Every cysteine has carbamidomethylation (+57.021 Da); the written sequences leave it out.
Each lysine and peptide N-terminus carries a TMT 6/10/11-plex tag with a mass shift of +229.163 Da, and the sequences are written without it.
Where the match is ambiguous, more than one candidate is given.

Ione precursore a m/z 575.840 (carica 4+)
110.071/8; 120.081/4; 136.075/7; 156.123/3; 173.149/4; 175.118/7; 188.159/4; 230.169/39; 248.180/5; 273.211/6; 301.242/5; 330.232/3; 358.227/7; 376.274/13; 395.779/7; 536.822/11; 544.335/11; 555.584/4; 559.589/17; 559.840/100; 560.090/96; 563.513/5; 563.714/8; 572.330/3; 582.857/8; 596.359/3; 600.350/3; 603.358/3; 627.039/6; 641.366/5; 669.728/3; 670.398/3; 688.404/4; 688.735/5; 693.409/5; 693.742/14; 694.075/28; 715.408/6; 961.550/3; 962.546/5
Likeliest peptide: QLEKDFNSM(ox)KK
Confidence in the match: good, 90%
Chemical formula: C91[13C]16H178N20[15N]4O28S
Calculated mass: 2299.3381 Da
Explained intensity: 57%
Protein match: Large ribosomal subunit protein uL3 (Rpl3, P27659)
Protein positions: 145-155
Species: Mus musculus
Order taken from the database: L2-E3, K4-D5, F6-K10
Assignments:
110.071/8 (none); 120.081/4 (Imm-F); 136.075/7 (none); 156.123/3 (none); 173.149/4 (none); 175.118/7 (none); 188.159/4 (none); 230.169/39 (whole tag); 248.180/5 (none); 273.211/6 (none); 301.242/5 (none); 330.232/3 (a1); 358.227/7 (b1); 376.274/13 (y1); 395.779/7 (none); 536.822/11 (b5^2); 544.335/11 (none); 555.584/4 (none); 559.589/17 (none); 559.840/100 (precursor-CH4SO^4); 560.090/96 (precursor-CH4SO^4 13C); 563.513/5 (none); 563.714/8 (none); 572.330/3 (none); 582.857/8 (none); 596.359/3 (none); 600.350/3 (b3); 603.358/3 (none); 627.039/6 (none); 641.366/5 (none); 669.728/3 (none); 670.398/3 (none); 688.404/4 (none); 688.735/5 (none); 693.409/5 (none); 693.742/14 (none); 694.075/28 (none); 715.408/6 (none); 961.550/3 (none); 962.546/5 (none)

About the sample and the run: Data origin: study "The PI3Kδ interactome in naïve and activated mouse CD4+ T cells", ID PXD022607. The sample analysed here came from Mus musculus. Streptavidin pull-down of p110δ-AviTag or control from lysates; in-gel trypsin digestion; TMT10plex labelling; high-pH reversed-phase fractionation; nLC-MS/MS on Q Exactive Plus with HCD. Sample details: material: CD4+ T cell blasts; extract: streptavidin affinity purification; mixed: p110δ-AviTag vs control pull-down, unstimulated vs TCR-stimulated. Digestion of the proteins employed trypsin. Instrument = Q Exactive Plus; fragmentation = HCD.